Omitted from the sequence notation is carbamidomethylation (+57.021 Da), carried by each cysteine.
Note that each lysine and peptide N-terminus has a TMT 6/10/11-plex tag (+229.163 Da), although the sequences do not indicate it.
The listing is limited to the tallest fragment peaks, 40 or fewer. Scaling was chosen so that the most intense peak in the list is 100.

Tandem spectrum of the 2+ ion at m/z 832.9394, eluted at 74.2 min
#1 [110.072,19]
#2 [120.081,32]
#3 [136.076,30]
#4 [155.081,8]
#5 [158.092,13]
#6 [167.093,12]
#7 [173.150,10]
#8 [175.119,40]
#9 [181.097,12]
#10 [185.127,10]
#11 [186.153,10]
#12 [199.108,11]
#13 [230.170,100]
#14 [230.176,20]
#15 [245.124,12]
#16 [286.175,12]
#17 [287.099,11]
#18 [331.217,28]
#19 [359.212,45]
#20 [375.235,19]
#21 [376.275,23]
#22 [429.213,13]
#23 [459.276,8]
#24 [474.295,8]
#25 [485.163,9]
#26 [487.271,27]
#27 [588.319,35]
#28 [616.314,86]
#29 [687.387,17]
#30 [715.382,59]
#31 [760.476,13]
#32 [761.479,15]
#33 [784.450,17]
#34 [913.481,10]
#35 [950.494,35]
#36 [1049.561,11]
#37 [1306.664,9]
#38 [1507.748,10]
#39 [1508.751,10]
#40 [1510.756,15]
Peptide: EQEVPTFTELSR, confident
Modified residues: only the fixed ones
Elemental formula: C70[13C]4H118N17[15N]O25
Matched intensity: 69%
Bonds covered: 7 of 11
Residues the ladder does not order: P5-T6, F7-E9, L10-S11
Annotated peaks:
175.119 y1
375.235 y3
950.494 y8
1049.561 y9
1306.664 y11
359.212 b1
487.271 b2
616.314 b3
715.382 b4
913.481 b6
158.092 y1-NH3
245.124 y2-NH3
331.217 a1
459.276 a2
588.319 a3
687.387 a4
181.097 internal PT-H2O
199.108 internal PT
120.081 immonium F
230.170 tag ion

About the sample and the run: Material from Homo sapiens was analysed. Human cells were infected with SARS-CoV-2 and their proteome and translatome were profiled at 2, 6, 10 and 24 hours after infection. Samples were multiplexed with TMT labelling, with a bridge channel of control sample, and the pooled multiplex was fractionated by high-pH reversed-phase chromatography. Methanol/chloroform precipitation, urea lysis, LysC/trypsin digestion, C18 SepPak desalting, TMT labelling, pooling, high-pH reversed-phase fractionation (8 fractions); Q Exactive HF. Experimental condition: run type: fraction series; material: cells; fraction: 2. The proteins had been digested by trypsin. Spectra from Q Exactive HF, fragmentation method HCD.